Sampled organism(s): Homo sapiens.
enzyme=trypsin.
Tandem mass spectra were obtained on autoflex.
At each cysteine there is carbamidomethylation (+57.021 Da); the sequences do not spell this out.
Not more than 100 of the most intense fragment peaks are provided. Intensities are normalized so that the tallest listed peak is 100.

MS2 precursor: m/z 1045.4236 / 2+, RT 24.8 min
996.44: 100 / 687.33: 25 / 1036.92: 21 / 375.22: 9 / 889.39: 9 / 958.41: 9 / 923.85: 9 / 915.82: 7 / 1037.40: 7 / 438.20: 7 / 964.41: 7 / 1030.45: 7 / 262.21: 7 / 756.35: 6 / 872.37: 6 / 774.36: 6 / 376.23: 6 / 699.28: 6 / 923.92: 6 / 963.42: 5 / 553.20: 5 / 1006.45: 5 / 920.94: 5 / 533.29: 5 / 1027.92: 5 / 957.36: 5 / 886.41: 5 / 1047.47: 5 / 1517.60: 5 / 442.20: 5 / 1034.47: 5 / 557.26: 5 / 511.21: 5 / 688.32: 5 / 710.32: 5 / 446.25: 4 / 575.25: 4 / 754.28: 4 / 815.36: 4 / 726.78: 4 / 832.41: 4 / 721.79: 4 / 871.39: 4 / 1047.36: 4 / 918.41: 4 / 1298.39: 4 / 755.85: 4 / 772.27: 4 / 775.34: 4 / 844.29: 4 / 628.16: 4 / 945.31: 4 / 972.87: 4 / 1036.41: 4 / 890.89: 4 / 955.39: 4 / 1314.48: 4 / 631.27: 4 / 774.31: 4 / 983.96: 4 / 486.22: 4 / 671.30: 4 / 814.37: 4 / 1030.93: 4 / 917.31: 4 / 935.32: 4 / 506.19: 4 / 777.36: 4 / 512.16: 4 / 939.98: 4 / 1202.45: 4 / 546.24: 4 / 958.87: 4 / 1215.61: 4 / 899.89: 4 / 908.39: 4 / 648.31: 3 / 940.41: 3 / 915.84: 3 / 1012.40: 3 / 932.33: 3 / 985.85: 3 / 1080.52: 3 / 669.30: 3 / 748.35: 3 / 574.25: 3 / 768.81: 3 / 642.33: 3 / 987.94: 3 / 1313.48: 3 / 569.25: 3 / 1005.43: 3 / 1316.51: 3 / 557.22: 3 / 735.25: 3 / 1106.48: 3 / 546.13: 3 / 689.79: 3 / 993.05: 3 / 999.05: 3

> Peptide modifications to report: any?
The answer is yes: phosphorylation on S9.

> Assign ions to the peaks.
y3	375.22
y4	446.25
y5	533.29
b5-NH3	557.22
b5	574.25
y6	648.31
b6	687.33
b7-H2O	756.35
b7	774.36
y7	777.36
b8-H2O	871.39
b8-NH3	872.37
b8	889.39
b17++	915.84
y17++	923.85
b9-H3PO4	958.41
y9	963.42
y18-NH3++	972.87
p-H3PO4++	996.44
y10	1034.47
p-H2O++	1036.41
p-NH3++	1036.92
b12	1313.48
b12 iso1	1314.48
y12	1316.51

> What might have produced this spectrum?
KDSNELSDS(+79.97)AGEEDSADLK [0.98]

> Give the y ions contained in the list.
y3, y4, y5, y6, y7, y9, y10, y12 and y17.

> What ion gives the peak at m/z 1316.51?
Ion: y12. m/z: 1316.51. Corresponds to the last 12 residues (DSAGEEDSADLK), charge 1+.

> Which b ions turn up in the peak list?
b5, b6, b7, b8, b12 and b17.